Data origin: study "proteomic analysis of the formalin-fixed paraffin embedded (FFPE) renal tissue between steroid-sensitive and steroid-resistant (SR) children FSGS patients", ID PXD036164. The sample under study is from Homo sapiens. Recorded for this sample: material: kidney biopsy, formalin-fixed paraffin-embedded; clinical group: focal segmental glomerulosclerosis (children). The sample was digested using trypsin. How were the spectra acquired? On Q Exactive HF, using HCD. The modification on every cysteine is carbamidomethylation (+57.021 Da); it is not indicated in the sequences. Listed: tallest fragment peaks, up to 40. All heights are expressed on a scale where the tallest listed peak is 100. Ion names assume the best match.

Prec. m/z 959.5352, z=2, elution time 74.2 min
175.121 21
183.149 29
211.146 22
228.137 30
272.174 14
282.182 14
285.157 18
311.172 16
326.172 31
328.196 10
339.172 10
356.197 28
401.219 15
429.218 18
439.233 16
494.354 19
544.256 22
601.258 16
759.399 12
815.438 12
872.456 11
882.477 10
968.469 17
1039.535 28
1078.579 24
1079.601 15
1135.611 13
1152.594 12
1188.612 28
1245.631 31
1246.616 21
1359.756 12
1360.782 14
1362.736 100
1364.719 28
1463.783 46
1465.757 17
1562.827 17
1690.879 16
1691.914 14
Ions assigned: y1 = 175.12; y8 = 968.47; y9 = 1039.54; y10 = 1152.59; y12 = 1362.74; y13 = 1463.78; b2 = 228.14; b3 = 285.16; b4 = 356.20; b4-NH3 = 339.17; a4 = 328.20
Possible identities: {"VQGAVTPLLASMISFIDR": "99%"}
Calculated monoisotopic mass: 1917.0394 Da; Matched intensity: 38%; Bonds covered: 9 of 17; Source protein: E3 ubiquitin-protein ligase RNF213 (RNF213, Q63HN8); Taxon: Homo sapiens; Neutral mass: 1917.056 Da; Order not fixed by the main ion series: V1-Q2, P7-L8, S11-D17